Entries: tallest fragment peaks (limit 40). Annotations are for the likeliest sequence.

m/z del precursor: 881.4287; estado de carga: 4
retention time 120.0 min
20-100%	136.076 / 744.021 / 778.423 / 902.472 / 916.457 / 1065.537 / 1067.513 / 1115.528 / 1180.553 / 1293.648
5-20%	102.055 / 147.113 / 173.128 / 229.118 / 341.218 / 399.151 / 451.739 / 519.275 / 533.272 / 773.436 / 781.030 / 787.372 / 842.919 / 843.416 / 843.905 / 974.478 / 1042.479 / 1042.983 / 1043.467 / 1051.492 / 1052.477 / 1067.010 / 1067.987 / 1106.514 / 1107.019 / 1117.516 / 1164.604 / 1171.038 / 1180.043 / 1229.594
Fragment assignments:
- y1+ +K, 147.113
- y15++, 842.919
- y16++ +F, 916.457
- y19++ +GED, 1067.010
- y20++ +P, 1115.528
- y20+++, 744.021
- y21++ +E, 1180.043
- y22++ +V, 1229.594
- b6+, 773.436
- b7+ +E, 902.472
- b7++, 451.739
- b8+ +Y, 1065.537
- b8++, 533.272
- b9+ +V, 1164.604
- b10+ +E, 1293.648
- y20-H2O++, 1106.514
- y20-NH3++, 1107.019
- y21-H2O++, 1171.038
- internal-VE, 229.118
- internal-PGED, 399.151
- immonium E, 102.055
- immonium Y, 136.076
- y15++ iso1, 843.416
- y21++ iso1, 1180.553
Best candidate: LIRDFQEYVEPGEDFPASPQRRNTASQEDK
Probability: 0.90
Alternative assignments: n/a
Modified residues: none
Molecular formula: C152H232N44O53
Calculated mass: 3521.6811 Da
Explained intensity: 75%
Backbone bonds with an ion: 9 of 29
Protein match: Cytoplasmic dynein 1 light intermediate chain 1 (DYNC1LI1, Q9Y6G9)
Location: 190-219
Species: Homo sapiens
Residues the ladder does not order: L1-Q6, G12-D14, P16-D29

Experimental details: The biological source of the sample is Homo sapiens. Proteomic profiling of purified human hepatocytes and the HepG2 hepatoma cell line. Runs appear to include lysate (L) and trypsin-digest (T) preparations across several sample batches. The sample: method: Q Exactive, LC-MS/MS. Cleavage enzyme: trypsin. Fragmentation by HCD.